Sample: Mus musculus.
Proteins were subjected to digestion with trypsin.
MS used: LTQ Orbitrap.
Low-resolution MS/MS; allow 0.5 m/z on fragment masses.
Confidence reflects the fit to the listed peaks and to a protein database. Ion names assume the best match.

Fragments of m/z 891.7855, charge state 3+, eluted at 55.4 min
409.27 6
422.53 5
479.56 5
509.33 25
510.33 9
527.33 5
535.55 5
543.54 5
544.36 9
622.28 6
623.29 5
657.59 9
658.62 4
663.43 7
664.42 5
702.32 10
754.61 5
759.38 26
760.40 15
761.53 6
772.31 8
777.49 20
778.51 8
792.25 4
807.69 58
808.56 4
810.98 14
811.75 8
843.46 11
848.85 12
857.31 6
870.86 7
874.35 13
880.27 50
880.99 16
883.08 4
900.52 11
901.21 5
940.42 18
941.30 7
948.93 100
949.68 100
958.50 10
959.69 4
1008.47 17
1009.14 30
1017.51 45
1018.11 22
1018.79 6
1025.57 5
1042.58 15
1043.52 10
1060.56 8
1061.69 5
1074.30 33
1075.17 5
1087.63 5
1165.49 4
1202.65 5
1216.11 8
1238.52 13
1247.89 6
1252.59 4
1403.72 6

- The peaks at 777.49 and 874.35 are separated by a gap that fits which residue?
  Spacing 96.86 -> proline (P), residue mass 97.05.

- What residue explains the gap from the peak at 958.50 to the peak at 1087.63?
  Difference 129.13, in line with glutamate (E) (residue mass 129.04).

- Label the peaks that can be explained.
  409.27  y3
509.33  b5-H2O
510.33  b5-H2O isotope
527.33  b5
543.54  y4
544.36  y9++
622.28  b6-H2O
657.59  y5
658.62  y5 isotope
702.32  y12++
772.31  y6
777.49  b7
778.51  b7 isotope
807.69  y14++
843.46  y7
874.35  b8
900.52  y16++
948.93  y17++
958.50  y8
959.69  y8 isotope
1009.14  b19++
1017.51  y18++
1042.58  b10-H2O
1043.52  b10-H2O isotope
1060.56  b10
1061.69  b10 isotope
1074.30  y19++
1087.63  y9
1202.65  y10
1216.11  y22++
1238.52  b23-H2O++ or b23-NH3++
1403.72  y12

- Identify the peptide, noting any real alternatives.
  {"EIGNLLHPSVPISNDEDADNK(+6.02)VER(+6.02)": 0.99}

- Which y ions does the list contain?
  y3, y4, y5, y6, y7, y8, y9, y10, y12, y14, y16, y17, y18, y19 and y22.

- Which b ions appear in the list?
  b5, b7, b8, b10 and b19.

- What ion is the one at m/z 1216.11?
  m/z 1216.11 is y22++: the last 22 residues (GNLLHPSVPISNDEDADNKVER), charge 2+.